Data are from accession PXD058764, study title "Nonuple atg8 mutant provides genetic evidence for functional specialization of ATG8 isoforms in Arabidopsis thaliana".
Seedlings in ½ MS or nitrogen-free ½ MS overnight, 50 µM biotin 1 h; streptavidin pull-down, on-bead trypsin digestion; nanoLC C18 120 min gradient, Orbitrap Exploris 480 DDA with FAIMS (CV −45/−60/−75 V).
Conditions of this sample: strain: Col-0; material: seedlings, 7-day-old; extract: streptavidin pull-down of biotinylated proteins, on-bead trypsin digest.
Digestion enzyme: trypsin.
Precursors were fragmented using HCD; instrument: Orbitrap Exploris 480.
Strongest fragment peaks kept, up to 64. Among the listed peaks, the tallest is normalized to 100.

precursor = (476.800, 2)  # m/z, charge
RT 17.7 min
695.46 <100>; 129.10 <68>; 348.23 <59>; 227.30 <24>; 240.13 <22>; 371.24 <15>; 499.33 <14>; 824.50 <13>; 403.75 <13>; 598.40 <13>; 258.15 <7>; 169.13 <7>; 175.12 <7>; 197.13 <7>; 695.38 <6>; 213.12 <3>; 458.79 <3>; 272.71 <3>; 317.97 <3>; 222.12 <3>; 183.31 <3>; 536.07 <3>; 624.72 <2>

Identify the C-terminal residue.
It is arginine (R).

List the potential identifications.
KEPVKPVR - very strong, 99%

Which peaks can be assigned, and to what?
169.13 -> int PV-CO, 175.12 -> y1, 197.13 -> int PV, 240.13 -> b2-H2O, 258.15 -> b2, 348.23 -> y6²⁺, 371.24 -> y3, 403.75 -> y7-H2O²⁺, 499.33 -> y4, 598.40 -> y5, 695.46 -> y6, 824.50 -> y7

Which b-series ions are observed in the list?
b2.

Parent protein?
Protein SWOLLEN 1 (SWO1, F4JP43), residues 1850 to 1857 (not unique: other genes encoding it, 4).

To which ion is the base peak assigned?
m/z: 695.46 | Ion: y6 | Description: the last 6 residues (PVKPVR), charge 1+